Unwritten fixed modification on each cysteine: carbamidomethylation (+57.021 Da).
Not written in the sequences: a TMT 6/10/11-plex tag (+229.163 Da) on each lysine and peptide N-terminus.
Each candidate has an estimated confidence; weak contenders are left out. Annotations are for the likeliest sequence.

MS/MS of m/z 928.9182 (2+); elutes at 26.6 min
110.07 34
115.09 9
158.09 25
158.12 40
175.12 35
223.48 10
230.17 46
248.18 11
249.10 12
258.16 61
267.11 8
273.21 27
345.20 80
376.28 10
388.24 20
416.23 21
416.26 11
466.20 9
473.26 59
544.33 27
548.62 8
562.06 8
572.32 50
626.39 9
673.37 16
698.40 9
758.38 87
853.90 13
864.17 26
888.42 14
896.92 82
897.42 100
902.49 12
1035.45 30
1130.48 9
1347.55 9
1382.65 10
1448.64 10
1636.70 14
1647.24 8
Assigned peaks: 175.12 y1 | 345.20 b1 | 416.23 b2 | 473.26 b3 | 572.32 b4 | 673.37 b5 | 1035.45 b8 | 158.09 y1-NH3 | 258.16 y2-CH4SO | 758.38 y7-CH4SO | 1448.64 y14-CH4SO | 388.24 a2 | 544.33 a4 | 896.92 parent-CH4SO++ | 230.17 whole tag | 897.42 parent-CH4SO++ isotope
Potential peptides:
- DAGVTCSDGSNLEM(ox)R, probability 99%
Modifications: oxidation on M14 | Molecular formula: C69[13C]4H122N21[15N]O30S2 | Calculated mass: 1855.8243 Da | Error: -1.3 ppm | Organism: Mus musculus | Measured neutral mass: 1855.822 Da | Order not fixed by the main ion series: C6-D8, G9-M14

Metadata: The sample comes from Mus musculus. The sample: strain: C57BL/6 background; material: tibialis anterior muscle; health: mixed: healthy and Duchenne muscular dystrophy models; time: 16 weeks of age; multiplexed genotypes: wild type, mdx, mdx52 (3 mice each); fraction: IEF fraction 07. The digest was prepared with trypsin. Instrument: Q Exactive; fragmentation: HCD.